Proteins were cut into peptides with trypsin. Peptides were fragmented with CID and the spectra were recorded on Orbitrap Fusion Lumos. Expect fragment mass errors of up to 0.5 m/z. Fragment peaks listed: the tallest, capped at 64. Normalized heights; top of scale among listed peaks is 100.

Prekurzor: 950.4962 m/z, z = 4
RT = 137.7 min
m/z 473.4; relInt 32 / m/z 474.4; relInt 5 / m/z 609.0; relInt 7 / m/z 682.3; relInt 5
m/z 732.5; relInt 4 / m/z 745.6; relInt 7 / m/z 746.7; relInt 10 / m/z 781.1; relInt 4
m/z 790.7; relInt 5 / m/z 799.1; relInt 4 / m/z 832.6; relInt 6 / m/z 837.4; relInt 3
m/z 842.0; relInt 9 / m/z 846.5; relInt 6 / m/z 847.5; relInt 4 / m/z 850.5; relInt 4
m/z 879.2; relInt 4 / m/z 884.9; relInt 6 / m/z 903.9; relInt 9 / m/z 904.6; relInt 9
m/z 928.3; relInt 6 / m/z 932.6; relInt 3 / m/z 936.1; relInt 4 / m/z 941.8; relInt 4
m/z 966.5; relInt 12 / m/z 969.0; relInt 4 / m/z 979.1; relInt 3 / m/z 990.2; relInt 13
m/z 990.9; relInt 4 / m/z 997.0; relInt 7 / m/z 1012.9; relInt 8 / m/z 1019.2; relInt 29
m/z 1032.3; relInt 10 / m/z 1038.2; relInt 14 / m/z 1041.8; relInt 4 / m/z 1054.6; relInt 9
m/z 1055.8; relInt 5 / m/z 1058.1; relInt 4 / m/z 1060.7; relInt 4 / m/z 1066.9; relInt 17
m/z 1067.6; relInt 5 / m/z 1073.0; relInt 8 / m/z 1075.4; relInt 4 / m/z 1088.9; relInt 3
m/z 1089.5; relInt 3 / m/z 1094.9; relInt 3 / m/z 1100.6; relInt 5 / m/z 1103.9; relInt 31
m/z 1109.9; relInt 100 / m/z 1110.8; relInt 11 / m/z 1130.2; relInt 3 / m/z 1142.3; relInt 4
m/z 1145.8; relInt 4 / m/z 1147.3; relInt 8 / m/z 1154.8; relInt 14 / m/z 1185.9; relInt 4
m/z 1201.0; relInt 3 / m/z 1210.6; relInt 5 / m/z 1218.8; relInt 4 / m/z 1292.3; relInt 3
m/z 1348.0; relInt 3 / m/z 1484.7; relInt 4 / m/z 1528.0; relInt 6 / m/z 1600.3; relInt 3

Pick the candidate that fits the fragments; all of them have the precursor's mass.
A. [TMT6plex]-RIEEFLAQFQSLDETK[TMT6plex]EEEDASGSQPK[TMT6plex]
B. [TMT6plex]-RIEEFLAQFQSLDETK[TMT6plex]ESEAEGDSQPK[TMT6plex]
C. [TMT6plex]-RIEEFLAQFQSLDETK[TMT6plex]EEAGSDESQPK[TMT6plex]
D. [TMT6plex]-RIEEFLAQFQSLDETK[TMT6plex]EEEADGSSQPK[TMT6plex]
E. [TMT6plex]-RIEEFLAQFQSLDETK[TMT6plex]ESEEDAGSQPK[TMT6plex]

A

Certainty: very strong
Marked peaks: {"473.4": "y2", "745.6": "y5", "832.6": "y6", "932.6": "y13(2+)", "997.0": "y14(2+)", "1054.6": "y15(2+)", "1154.8": "y17(2+)", "1218.8": "y18(2+)", "1292.3": "y19(2+)", "904.6": "b5", "609.0": "b8(2+)", "746.7": "b10(2+)", "846.5": "b12(2+)", "842.0": "b17(3+)", "990.2": "b21(3+)", "1528.0": "b22(2+)", "1038.2": "b23(3+)", "1066.9": "b24(3+)", "1109.9": "b25(3+)", "1103.9": "b25-H2O(3+)", "1019.2": "b15(2+) or b22(3+)", "1032.3": "b23-H2O(3+) or b23-NH3(3+)", "474.4": "y2 isotope"}